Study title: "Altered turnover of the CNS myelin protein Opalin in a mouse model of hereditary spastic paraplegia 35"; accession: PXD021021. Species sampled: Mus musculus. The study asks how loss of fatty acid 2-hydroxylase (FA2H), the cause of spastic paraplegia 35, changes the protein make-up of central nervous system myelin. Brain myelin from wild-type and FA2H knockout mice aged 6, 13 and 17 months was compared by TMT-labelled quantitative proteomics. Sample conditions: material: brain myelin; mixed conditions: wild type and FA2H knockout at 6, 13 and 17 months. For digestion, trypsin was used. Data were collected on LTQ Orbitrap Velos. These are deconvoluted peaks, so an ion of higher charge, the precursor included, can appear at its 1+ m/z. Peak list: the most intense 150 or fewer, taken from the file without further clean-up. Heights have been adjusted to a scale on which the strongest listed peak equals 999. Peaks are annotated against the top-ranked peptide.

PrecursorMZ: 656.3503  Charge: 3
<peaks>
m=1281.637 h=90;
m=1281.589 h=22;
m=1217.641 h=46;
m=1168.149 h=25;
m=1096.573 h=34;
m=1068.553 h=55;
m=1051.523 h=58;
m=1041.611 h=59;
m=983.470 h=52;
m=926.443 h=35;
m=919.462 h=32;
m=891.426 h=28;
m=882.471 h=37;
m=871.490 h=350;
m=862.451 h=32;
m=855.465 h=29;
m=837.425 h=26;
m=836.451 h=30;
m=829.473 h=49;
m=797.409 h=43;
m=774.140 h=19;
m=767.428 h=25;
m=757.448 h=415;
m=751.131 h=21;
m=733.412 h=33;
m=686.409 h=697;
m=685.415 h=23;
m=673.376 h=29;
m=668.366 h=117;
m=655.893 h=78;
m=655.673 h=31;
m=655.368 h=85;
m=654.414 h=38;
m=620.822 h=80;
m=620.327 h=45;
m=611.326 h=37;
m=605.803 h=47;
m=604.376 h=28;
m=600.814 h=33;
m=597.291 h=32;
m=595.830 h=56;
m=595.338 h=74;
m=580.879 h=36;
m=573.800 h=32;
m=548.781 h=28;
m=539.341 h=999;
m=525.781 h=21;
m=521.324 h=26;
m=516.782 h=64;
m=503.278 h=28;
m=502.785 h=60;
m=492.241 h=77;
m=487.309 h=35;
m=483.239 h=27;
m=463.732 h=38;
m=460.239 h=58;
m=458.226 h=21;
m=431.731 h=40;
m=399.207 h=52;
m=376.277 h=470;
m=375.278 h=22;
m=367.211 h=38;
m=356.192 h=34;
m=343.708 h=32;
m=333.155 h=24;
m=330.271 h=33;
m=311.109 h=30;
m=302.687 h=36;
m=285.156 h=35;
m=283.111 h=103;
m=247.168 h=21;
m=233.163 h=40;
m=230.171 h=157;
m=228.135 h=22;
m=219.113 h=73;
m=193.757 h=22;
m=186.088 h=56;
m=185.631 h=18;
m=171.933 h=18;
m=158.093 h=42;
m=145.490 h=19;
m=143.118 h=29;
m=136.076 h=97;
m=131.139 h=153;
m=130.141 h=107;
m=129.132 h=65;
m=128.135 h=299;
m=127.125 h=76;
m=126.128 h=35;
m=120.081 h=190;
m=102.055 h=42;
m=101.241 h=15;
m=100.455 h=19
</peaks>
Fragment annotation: imm E 102.055 | imm F 120.081 | reporter 126.128 | reporter 127.125 | reporter 128.135 | reporter 129.132 | reporter 130.141 | reporter 131.139 | imm Y 136.076 | NA-CO internal 158.093 | NA internal 186.088 | AF internal 219.113 | LN internal 228.135 | tag ion 230.171 | a(2) 283.111 | GLN internal 285.156 | b(2) 311.109 | NAF internal 333.155 | y(3)++ 343.708 | GLNA internal 356.192 | y(1) 376.277 | b(4)++ 399.207 | b(5)++ 463.732 | b(6)-H2O++ 483.239 | K(+229.16)E internal 487.309 | b(6)++ 492.241 | y(2) 539.341 | b(7)++ 548.781 | b(8)-NH3++ 597.291 | b(8)++ 605.803 | b(3) 668.366 | K(+229.16)EEG internal 673.376 | y(3) 686.409 | b(4)-CH4SO 733.412 | y(4) 757.448 | b(4) 797.409 | b(5)-CH4SO 862.451 | y(5) 871.490 | b(5) 926.443 | b(6) 983.470 | b(9)-CH4SO 1217.641 | b(9) 1281.637
Peptide: M(+15.99)YK(+229.16)EEGLNAFYK(+229.16)
How sure: 0.99
Other candidates: none
Modifications: oxidation on M1, a TMT 6/10/11-plex tag on K3 and a TMT 6/10/11-plex tag on K12 | Molecular formula: C85[13C]8H141N17[15N]2O25S | Monoisotopic mass: 1966.0276 Da | Precursor error: +0.8 ppm | Intensity explained: 74% | Protein match: Solute carrier family 25 member 3 (Slc25a3, Q8VEM8) | Position in protein: 202-213 | Species: Mus musculus | Measured neutral mass: 1966.029 Da | Order taken from the database: M1-Y2